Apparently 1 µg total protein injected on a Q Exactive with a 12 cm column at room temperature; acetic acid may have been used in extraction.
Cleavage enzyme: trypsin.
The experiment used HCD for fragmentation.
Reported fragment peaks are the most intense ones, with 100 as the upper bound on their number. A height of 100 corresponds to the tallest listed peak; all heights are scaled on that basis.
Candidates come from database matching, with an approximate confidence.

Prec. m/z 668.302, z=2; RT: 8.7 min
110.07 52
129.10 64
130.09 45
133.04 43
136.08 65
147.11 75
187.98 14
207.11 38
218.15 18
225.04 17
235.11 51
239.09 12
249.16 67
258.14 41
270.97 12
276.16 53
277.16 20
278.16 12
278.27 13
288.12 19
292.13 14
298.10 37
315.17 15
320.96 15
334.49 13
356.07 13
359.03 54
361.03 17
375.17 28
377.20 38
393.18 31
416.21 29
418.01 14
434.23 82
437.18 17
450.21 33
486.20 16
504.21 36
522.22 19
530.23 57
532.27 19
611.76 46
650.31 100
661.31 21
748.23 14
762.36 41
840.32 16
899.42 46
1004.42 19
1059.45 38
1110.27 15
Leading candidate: IYC(cam)HTEAENAK
Assignment confidence: 99%
Other candidates: none
Molecular formula: C56H86N16O20S; Monoisotopic mass: 1334.5925 Da; Matched intensity: 50%; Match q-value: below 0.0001; Residues the ladder does not order: A7-E8
Identified fragments: immonium H 110.07; y1-H2O+ 129.10; y1-NH3+ 130.09; immonium C(cam) 133.04; immonium Y 136.08; y1+ 147.11; y2+ 218.15; a2+ 249.16; b2+ 277.16; int C(cam)H 298.10; y3-NH3+ 315.17; b3+ 437.18; y8++ 450.21; y9++ 530.23; y5+ 532.27; y10++ 611.76; y6+ 661.31; y7+ 762.36; y8+ 899.42; b8+ 1004.42; y9+ 1059.45